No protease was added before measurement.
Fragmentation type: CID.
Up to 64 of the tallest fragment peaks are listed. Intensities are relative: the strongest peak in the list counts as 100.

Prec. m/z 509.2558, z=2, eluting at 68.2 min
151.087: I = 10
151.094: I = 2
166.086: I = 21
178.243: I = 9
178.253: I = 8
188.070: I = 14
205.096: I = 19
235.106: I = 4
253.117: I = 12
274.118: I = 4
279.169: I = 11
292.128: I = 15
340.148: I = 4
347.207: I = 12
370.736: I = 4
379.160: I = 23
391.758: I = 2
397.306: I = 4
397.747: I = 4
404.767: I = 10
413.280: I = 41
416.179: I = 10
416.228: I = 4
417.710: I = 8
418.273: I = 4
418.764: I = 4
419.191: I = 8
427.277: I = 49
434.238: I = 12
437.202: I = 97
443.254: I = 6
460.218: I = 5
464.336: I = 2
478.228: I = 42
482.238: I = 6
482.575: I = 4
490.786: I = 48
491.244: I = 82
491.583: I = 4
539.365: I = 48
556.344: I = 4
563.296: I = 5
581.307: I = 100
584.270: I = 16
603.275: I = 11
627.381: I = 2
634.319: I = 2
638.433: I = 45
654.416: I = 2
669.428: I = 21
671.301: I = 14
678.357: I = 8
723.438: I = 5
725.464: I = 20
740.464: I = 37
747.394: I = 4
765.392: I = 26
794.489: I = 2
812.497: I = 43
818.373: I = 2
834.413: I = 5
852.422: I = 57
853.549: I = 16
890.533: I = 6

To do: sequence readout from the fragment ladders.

The precursor appears at m/z 509.2558 with charge 2+; its neutral mass is 1016.497 Da.

y-ion ladder, read starting at the C-terminus, from H2O plus a proton (19.018):
y1 166.086: +147.068 = F
y2 253.117: +87.031 = S
y3 340.148: +87.031 = S
y4 437.202: +97.054 = P
y5 584.270: +147.068 = F
y6 671.301: +87.031 = S
y7 818.373: +147.072 = F
Remainder from the last y ion to MH+: 199.13 = perhaps A + K (order unknown)

From the N-terminus, the b series, with one proton (1.007) as its origin:
b? 347.207: +346.200 = a gap, left open
b? 434.238: +87.031 = S
b? 581.307: +147.069 = F
b? 678.357: +97.050 = P
b? 765.392: +87.035 = S
b? 852.422: +87.030 = S
The gap from the last b ion to the whole peptide (MH+, less water) is 147.07, which corresponds to F

From these steps alone: [199.13]FSFPSSF.

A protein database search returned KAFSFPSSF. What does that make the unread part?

KA weighs 199.132, for the gap of 199.13.
Its calculated mass is 1016.497 Da, and the precursor gives 1016.497.

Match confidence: confident, 99%
Peak annotations: 166.086 y1 | 235.106 y2-H2O | 253.117 y2 | 340.148 y3 | 347.207 b3 | 416.228 b4-H2O | 417.710 b8-H2O²⁺ | 419.191 y4-H2O | 434.238 b4 | 437.202 y4 | 563.296 b5-H2O | 581.307 b5 | 584.270 y5 | 671.301 y6 | 678.357 b6 | 765.392 b7 | 818.373 y7 | 834.413 b8-H2O | 852.422 b8
Probably co-isolated: RLLGVVSSW [z=2] - 205.096 y1 | 292.128 y2 | 379.160 y3 | 478.228 y4 | 539.365 b5 | 634.319 y6 | 638.433 b6 | 725.464 b7 | 812.497 b8